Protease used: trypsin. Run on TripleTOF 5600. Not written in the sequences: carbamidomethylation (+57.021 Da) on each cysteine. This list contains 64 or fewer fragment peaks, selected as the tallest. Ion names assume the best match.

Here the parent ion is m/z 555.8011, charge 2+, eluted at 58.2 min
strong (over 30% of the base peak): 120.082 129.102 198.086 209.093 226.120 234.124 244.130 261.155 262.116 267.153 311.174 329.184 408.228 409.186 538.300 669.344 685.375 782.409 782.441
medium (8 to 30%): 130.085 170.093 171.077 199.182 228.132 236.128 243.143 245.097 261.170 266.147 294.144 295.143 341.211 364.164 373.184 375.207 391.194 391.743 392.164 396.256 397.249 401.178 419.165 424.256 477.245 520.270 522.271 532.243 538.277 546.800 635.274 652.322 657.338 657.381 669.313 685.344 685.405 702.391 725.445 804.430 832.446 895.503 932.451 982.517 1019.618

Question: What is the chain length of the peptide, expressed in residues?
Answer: The peptide has 9 residues.

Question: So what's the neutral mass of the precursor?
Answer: The m/z less the proton mass (1.00728), all multiplied by 2, is 1109.588 Da.

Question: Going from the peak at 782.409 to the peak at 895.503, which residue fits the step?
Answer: The residue matching the gap of 113.094 is leucine or isoleucine (L/I), residue mass 113.084.

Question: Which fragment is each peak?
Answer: y2 +NK = 261.155, y3 +F = 408.228, y5 +NF = 669.344, y6 +I = 782.409, y7 +L = 895.503, y8 +S = 982.517, b3 +QSL = 329.184, y1-H2O = 129.102, y1-NH3 = 130.085, y2-H2O = 243.143, y2-NH3 = 244.130, y3-NH3 = 391.194, y5-NH3 = 652.322, b2-H2O = 198.086, b3-H2O = 311.174, b4-H2O = 424.256, b5-H2O = 538.300, b6-H2O = 685.375, b7-H2O = 832.446, p-H2O++ = 546.800, IN internal = 228.132, FF internal = 295.143, NFF internal = 409.186, INFF internal = 522.271, imm(F) = 120.082

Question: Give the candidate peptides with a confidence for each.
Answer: QSLINFFNK
Est. probability: 99%
Next best: none close

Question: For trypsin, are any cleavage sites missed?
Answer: The peptide contains none.

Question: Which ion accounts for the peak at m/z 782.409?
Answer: m/z 782.409 is labelled y6, which refers to the last 6 residues (INFFNK), charge 1+.

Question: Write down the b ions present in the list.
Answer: b3.